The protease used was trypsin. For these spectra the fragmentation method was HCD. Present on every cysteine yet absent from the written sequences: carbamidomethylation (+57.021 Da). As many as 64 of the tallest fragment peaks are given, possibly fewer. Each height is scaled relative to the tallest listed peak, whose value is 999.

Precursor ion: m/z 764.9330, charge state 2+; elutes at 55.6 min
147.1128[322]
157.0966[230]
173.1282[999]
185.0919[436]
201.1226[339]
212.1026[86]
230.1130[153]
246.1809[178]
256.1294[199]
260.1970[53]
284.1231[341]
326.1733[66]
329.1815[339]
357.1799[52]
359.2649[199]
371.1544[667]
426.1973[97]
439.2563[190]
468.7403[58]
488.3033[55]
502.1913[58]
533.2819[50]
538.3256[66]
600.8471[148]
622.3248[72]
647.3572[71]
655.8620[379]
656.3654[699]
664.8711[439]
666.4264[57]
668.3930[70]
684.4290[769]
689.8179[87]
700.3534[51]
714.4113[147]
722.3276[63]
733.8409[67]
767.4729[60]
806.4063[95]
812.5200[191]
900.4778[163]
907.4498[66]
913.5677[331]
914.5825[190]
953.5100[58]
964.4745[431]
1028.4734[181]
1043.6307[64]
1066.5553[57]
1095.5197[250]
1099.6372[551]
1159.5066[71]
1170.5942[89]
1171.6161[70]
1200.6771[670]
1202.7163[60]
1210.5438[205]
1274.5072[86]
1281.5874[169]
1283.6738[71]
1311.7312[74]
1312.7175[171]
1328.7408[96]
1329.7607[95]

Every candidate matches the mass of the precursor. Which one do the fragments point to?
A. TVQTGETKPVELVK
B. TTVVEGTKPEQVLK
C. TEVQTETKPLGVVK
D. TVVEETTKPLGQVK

A.

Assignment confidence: secure
Ions assigned: y1 = 147.1128, y2 = 246.1809, y3 = 359.2649, y4 = 488.3033, y6 = 684.4290, y7 = 812.5200, y8 = 913.5677, y10 = 1099.6372, y11 = 1200.6771, y11(2+) = 600.8471, y12 = 1328.7408, y12(2+) = 664.8711, y13(2+) = 714.4113, b2 = 201.1226, b3 = 329.1815, b11 = 1170.5942, b12 = 1283.6738, y6-H2O = 666.4264, y12-NH3 = 1311.7312, y12-H2O(2+) = 655.8620, y12-NH3(2+) = 656.3654, a2 = 173.1282, internal-QT-H2O = 212.1026, internal-QT = 230.1130, internal-PVE = 326.1733, internal-PVEL = 439.2563, internal-PVELV = 538.3256